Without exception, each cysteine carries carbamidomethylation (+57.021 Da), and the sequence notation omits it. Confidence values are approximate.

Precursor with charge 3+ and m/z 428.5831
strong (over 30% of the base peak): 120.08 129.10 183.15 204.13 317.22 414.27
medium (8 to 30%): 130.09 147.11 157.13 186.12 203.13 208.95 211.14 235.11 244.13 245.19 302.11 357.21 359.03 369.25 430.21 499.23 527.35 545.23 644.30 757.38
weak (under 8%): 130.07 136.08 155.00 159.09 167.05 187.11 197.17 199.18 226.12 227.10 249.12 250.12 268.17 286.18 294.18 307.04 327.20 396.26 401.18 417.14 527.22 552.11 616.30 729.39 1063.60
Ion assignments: 147.11 -> y1 | 204.13 -> y2 | 317.22 -> y3 | 414.27 -> y4 | 527.35 -> y5 | 244.13 -> b2 | 430.21 -> b3 | 545.23 -> b4 | 644.30 -> b5 | 757.38 -> b6 | 129.10 -> y1-H2O | 130.09 -> y1-NH3 | 186.12 -> y2-H2O | 187.11 -> y2-NH3 | 396.26 -> y4-H2O | 226.12 -> b2-H2O | 227.10 -> b2-NH3 | 527.22 -> b4-H2O | 616.30 -> a5 | 183.15 -> IP-CO internal | 211.14 -> IP internal | 268.17 -> PLG internal | 302.11 -> DW internal | 401.18 -> WDV internal | 417.14 -> DWD internal | 159.09 -> W immonium
Top hit: KDWDVLIPLGK
Posterior probability: 0.99
Competing matches: -
Calculated monoisotopic mass: 1282.7285 Da
Precursor error: -0.8 ppm
Explained intensity: 71%
Backbone bonds with an ion: 9 of 10
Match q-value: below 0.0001
Source protein: Selenium-dependent molybdenum hydroxylase 1 (HMPREF9195_00863, A0AA87NTT9)
Location: 251-261
Order not shown by the fragments: K1-D2

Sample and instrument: Sample details: material: cell pellet. Digestion was done with trypsin. MS/MS acquired on Q Exactive.